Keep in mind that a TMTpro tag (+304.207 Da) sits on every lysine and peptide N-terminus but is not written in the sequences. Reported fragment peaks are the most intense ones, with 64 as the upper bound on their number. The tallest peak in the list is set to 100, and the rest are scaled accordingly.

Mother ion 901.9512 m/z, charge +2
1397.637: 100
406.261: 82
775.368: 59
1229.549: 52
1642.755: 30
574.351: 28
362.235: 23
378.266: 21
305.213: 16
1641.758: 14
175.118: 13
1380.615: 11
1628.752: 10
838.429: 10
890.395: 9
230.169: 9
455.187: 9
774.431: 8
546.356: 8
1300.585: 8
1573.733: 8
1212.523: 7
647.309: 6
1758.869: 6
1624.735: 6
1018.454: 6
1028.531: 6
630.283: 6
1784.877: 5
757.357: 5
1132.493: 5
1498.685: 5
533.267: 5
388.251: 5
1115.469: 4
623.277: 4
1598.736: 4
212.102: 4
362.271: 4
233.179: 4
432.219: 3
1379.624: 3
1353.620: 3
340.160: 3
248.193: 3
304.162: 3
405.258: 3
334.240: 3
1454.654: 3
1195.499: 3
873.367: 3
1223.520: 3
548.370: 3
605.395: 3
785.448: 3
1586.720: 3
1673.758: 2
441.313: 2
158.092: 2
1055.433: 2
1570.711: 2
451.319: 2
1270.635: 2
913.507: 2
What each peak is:
y12	1397.637
b1	406.261
y6	775.368
y10	1229.549
b3	574.351
a1	378.266
intact tag	305.213
y1	175.118
y12-NH3	1380.615
y7	890.395
int. PNQD	455.187
a3	546.356
y11	1300.585
y10-NH3	1212.523
y5	647.309
y8	1018.454
b7	1028.531
y5-NH3	630.283
y6-H2O	757.357
y9	1132.493
y4	533.267
y9-NH3	1115.469
int. PAPNQD	623.277
int. PN	212.102
y3	432.219
y12-H2O	1379.624
int. PNQ	340.160
y2	304.162
y7-NH3	873.367
b5	785.448
y1-NH3	158.092
b9	1270.635
b6	913.507
ID: TPAPNQDQNTQER
Match confidence: firm, 99%
Lower-ranked matches: n/a
Mass error: -0.1 ppm
Taxon: Mus musculus
Measured neutral mass: 1801.888 Da
Stretches of unproven order: none

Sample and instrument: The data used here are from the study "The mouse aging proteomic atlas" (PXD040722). The sample was taken from Mus musculus. Sample details: strain: C57BL/6J; genotype: wild type; mixed in run: ages 6, 15, 24 and 30 months. Protease used: trypsin. The instrument was Orbitrap Fusion Lumos.